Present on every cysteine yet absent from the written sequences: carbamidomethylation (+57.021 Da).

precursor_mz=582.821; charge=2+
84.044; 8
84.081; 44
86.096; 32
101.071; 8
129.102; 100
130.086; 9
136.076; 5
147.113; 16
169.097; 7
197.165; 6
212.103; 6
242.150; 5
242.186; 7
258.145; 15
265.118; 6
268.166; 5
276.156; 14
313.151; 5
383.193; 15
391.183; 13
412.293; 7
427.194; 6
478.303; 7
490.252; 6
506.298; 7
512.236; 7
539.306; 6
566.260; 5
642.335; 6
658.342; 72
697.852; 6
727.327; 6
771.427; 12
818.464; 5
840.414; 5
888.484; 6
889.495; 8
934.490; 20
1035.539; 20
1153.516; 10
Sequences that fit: no reliable match
Neutral mass: 1163.627 Da

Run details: Sample: Borreliella burgdorferi. Experimental condition: run type: fraction series; strain: B31-5A4; extract: total proteome, high pH reversed-phase fractionation; fraction: fraction 13.